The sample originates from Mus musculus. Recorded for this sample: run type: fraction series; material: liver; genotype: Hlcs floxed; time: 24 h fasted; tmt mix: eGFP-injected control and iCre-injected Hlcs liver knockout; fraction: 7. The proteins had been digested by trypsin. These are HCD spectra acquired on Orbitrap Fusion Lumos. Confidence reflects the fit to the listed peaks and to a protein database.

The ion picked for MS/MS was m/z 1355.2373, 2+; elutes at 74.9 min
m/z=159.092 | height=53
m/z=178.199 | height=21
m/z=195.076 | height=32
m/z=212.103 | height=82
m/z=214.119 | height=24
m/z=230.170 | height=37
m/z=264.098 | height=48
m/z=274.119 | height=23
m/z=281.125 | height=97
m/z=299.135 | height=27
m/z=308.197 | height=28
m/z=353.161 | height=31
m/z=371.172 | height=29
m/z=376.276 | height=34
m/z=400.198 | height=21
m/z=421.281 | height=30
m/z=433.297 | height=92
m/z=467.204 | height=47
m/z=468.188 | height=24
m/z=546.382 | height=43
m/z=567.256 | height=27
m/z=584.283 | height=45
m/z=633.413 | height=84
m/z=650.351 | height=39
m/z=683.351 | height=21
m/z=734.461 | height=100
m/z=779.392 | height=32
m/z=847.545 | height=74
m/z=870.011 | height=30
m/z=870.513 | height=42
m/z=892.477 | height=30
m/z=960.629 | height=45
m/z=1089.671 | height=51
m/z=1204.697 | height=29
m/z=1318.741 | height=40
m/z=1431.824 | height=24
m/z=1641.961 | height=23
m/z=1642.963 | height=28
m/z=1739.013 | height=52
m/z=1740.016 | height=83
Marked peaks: y1 376.276; y2 433.297; y3 546.382; y4 633.413; y5 734.461; y6 847.545; y7 960.629; y8 1089.671; y9 1204.697; y10 1318.741; y11 1431.824; y13 1641.961; y14 1739.013; y14 2+ 870.011; b2 212.103; b3 299.135; b5 584.283; b2-NH3 195.076; b3-H2O 281.125; b4-H2O 467.204; b4-NH3 468.188; b5-NH3 567.256; int(VN) 214.119; int(SW) 274.119; int(PPL) 308.197; int(PSW-H2O) 353.161; int(PSW) 371.172; int(WVN) 400.198; int(PPLL) 421.281; int(PPLLND) 650.351; int(PSWVNV) 683.351; W immonium 159.092; cleaved tag 230.170; y14 2+ 13C 870.513; y13 13C 1642.963; y14 13C 1740.016
Interpretation: NPSWVNVSSPPLLNDELLTSLGK[TMT6plex]
Est. probability: 0.98
Other candidates: none
Mods: a TMT 6/10/11-plex tag on K23 | Calculated monoisotopic mass: 2708.4588 Da | Precursor mass error: +0.5 ppm | Share of listed intensity explained: 92% | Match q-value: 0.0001 | Protein match: Aldo-keto reductase family 1 member D1 (Akr1d1, Q8VCX1) | Position in protein: 226-248 | Species: Mus musculus